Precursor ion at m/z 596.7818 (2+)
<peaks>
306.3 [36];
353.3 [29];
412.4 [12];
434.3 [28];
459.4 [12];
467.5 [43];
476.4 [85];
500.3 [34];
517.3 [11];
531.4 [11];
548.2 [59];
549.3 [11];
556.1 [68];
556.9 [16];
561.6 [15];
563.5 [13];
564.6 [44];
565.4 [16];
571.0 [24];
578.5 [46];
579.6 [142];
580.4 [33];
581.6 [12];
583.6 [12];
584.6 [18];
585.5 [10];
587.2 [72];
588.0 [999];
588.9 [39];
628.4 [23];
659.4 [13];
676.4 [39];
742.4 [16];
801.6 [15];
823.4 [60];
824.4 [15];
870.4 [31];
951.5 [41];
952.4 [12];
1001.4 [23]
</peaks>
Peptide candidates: {"QIQM[+15.9949]QNQMR": "99%"}
Mods: oxidation on M4
Calculated mass: 1191.5489 Da
Matched intensity: 69%
Bond coverage: 6 of 8
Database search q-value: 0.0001
Explained peaks: 306.3 [y_2], 353.3 [b_3-NH3], 434.3 [y_3], 476.4 [y_7²⁺], 500.3 [b_4-NH3], 517.3 [b_4], 548.2 [y_4], 549.3 [y_4+i], 588.0 [precursor-H2O²⁺], 628.4 [b_5-NH3], 676.4 [y_5], 823.4 [y_6], 824.4 [y_6+i], 870.4 [b_7-NH3], 951.5 [y_7], 952.4 [y_7+i], 1001.4 [b_8-NH3]

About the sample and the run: The sample was taken from Magallana gigas. Conditions of this sample: material: gill mitochondria; extract: phosphoprotein-enriched mitochondrial proteins. Proteolytic enzyme: trypsin. Low-resolution MS/MS; allow 0.5 m/z on fragment masses.